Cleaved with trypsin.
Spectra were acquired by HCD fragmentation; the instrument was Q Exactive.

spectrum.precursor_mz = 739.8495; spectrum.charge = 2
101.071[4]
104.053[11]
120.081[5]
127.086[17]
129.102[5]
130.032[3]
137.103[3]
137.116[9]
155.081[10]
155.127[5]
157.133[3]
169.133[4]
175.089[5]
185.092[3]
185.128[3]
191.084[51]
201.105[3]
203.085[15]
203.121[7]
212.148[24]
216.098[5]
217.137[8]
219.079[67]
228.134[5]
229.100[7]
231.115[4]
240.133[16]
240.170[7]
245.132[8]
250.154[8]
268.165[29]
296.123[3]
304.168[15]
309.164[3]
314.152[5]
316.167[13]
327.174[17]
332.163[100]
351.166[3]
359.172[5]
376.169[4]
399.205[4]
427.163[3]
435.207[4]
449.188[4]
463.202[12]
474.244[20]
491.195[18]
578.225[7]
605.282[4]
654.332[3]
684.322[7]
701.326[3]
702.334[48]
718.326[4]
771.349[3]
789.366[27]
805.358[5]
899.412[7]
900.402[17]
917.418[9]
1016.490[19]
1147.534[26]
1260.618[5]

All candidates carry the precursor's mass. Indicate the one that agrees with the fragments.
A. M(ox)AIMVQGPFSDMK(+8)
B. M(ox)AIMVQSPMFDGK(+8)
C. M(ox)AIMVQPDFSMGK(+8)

B; M(ox)AIMVQSPMFDGK(+8). Matched b and y ions per candidate: 9 for A, 14 for B and 10 for C.

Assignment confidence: high
Annotation:
155.127: y1
212.148: y2
327.174: y3
474.244: y4
605.282: y5
702.334: y6
789.366: y7
917.418: y8
1016.490: y9
1147.534: y10
1260.618: y11
219.079: b2
332.163: b3
463.202: b4
137.116: y1-H2O
309.164: y3-H2O
684.322: y6-H2O
771.349: y7-H2O
899.412: y8-H2O
900.402: y8-NH3
155.081: b2-CH4SO
268.165: b3-CH4SO
314.152: b3-H2O
399.205: b4-CH4SO
191.084: a2
304.168: a3
435.207: a4
157.133: int AI-CO
185.092: int SP
185.128: int AI
201.105: int PM-CO
203.121: int MV-CO
216.098: int QS
217.137: int IM-CO
228.134: int VQ
229.100: int PM
231.115: int MV
245.132: int IM
316.167: int AIM
359.172: int MVQ
376.169: int PMF
491.195: int PMFD
101.071: immonium Q
104.053: immonium M
120.081: immonium F